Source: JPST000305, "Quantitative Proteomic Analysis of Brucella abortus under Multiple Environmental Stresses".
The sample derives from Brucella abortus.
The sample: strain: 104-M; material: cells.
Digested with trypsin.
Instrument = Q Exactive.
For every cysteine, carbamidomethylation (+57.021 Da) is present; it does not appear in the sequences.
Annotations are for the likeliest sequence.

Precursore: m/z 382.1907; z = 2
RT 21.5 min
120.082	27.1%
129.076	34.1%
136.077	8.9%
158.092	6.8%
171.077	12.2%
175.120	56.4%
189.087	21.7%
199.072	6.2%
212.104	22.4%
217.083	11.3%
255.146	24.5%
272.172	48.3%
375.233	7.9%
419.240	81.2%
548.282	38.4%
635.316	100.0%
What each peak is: y1 (175.120), y2 (272.172), y3 (419.240), y4 (548.282), y5 (635.316), y1-NH3 (158.092), y2-NH3 (255.146), internal-SE-CO (189.087), internal-SE-H2O (199.072), internal-SE (217.083), immonium F (120.082)
Top hit: GASEFPR
Estimated probability: 99%
Alternative assignments: none
Chemical formula: C33H50N10O11
Calculated mass: 762.3661 Da
Matched intensity: 83%
Backbone bonds with an ion: 5 of 6
Taxon: Brucella abortus